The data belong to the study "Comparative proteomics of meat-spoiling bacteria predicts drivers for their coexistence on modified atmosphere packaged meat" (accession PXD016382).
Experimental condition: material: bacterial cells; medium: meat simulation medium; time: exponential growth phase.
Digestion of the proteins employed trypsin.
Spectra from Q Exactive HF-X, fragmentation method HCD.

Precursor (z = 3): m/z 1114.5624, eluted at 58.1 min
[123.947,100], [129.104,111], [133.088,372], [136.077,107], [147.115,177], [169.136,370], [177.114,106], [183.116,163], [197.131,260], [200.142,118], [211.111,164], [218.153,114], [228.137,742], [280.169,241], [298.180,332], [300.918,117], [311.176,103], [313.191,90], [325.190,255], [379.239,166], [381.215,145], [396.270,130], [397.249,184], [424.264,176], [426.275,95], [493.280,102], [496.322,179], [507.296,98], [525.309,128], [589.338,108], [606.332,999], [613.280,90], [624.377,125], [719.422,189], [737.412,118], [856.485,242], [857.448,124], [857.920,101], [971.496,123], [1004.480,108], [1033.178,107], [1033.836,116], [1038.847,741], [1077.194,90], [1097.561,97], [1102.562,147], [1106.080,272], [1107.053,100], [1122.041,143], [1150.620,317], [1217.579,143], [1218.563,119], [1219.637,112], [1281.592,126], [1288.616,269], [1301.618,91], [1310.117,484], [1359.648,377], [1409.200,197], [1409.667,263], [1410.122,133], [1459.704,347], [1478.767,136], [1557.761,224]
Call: LNPVTVVGGFDHVYGGDVNIADMDHLPQYAK
Match probability: 99%
Competing matches: none
PTMs: none | Formula: C150H225N39O46S | Intensity explained: 71% | Protein match: Riboflavin biosynthesis protein (ribF, A0AB35FX49) | Taxon: Leuconostoc gelidum | Residues the ladder does not order: L1-N2, G9-D11, H12-I20, P27-Q28
Annotation: {"129.104": "y1-H2O+", "136.077": "immonium Y", "147.115": "y1+", "169.136": "PV-CO internal", "197.131": "PV internal", "200.142": "a2+", "211.111": "b2-NH3+", "218.153": "y2+", "228.137": "b2+", "280.169": "PVT-H2O internal", "298.180": "PVT internal", "311.176": "NPV internal", "313.191": "VVGG internal", "325.190": "b3+", "381.215": "y3+", "397.249": "PVTV internal", "424.264": "b4+", "496.322": "PVTVV internal", "507.296": "b5-H2O+", "525.309": "b5+", "606.332": "y5+", "624.377": "b6+", "719.422": "y6+", "856.485": "y7+", "971.496": "y8+", "1038.847": "y29+++", "1102.562": "y9+", "1122.041": "y20++", "1217.579": "y10+", "1219.637": "b12-NH3+", "1281.592": "y23++", "1288.616": "y11+", "1301.618": "y24-NH3++", "1310.117": "y24++", "1359.648": "y25++", "1409.200": "y26++", "1459.704": "y27++", "1557.761": "y29++"}